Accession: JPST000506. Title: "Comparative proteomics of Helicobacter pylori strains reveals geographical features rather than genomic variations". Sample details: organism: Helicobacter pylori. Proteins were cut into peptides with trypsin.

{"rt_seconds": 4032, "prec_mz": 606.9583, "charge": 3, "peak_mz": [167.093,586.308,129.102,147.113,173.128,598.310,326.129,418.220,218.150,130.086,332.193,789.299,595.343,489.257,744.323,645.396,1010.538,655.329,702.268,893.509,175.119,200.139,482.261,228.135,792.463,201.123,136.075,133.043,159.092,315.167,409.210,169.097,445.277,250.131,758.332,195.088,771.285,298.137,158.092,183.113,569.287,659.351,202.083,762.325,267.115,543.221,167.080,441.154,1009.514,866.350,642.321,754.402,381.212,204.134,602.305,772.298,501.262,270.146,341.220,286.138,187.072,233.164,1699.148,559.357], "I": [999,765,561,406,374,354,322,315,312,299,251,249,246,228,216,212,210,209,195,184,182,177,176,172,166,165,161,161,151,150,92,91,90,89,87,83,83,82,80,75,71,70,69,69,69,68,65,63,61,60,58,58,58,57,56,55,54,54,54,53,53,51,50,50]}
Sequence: (+57.02)-HMDGFGSHTFSLINAK - 0.65; or H(+57.02)MDGFGSHTFSLINAK - 0.25; or other - 0.10
The peaks do not settle the modification site.
From protein: Catalase (katA, P77872); Residues: 192-207; Organism: Helicobacter pylori
Peak labels under the best match:
* 129.102 = y1-H2O
* 130.086 = y1-NH3
* 147.113 = y1
* 167.093 = a1
* 195.088 = b1
* 200.139 = y2-H2O
* 201.123 = y2-NH3
* 218.150 = y2
* 228.135 = int IN
* 315.167 = y3-NH3
* 326.129 = b2
* 332.193 = y3
* 341.220 = int LIN
* 441.154 = b3
* 445.277 = y4
* 645.396 = y6
* 702.268 = b6
* 771.285 = b7-H2O
* 772.298 = b7-H2O M+1
* 789.299 = b7
* 792.463 = y7
* 893.509 = y8